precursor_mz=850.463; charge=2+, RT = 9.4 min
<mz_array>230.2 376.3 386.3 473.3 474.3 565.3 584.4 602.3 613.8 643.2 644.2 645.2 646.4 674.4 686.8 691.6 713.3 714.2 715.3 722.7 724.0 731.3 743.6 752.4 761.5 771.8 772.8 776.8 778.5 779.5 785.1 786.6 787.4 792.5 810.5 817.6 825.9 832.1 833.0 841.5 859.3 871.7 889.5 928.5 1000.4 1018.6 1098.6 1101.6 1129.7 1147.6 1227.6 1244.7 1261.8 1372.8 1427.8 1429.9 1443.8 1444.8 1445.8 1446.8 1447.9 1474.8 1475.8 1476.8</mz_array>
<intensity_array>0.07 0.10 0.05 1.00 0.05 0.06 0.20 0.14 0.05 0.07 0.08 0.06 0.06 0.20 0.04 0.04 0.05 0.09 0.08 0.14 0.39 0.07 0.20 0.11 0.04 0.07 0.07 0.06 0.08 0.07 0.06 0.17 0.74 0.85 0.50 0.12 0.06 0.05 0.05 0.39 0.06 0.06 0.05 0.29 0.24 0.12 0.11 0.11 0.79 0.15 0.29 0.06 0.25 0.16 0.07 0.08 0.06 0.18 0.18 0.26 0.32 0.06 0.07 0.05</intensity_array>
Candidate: (tmt)-SK(tmt)S(ph)QEEPK(tmt) [98%]
PTMs: a TMT 6/10/11-plex tag on the N-terminus, a TMT 6/10/11-plex tag on K2, phosphorylation on S3 and a TMT 6/10/11-plex tag on K8; Chemical formula: C62[13C]12H126N14[15N]3O25P; Theoretical neutral mass: 1698.9162 Da; Explained intensity: 37%; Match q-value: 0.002; Protein match: Bcl-2-associated transcription factor 1 (BCLAF1, Q9NYF8); Protein positions: 181-188; Species: Homo sapiens; Order not fixed by the main ion series: S1-K2
Matched peaks:
y1: 376.3
y2: 473.3
y3: 602.3
y4: 731.3
y5: 859.3
b2: 674.4
b5: 1098.6
b6: 1227.6
y3-H2O: 584.4
y4-H2O: 713.3
y6-H3PO4: 928.5
b3-H3PO4: 743.6
b4-H3PO4: 871.7
b5-H3PO4: 1000.4
b6-H3PO4: 1129.7
b6-H3PO4^2+: 565.3
b7-H3PO4^2+: 613.8
a2: 646.4
y2 M+1: 474.3

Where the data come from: Species of origin: Homo sapiens. The sample: strain: HEK293T; material: cells; extract: phosphopeptide enrichment (Fe-NTA); fraction: 2. Protein digestion was performed with trypsin. Fragmentation by CID; spectra measured on Orbitrap Fusion Lumos. Fragment m/z values are accurate only to about 0.5.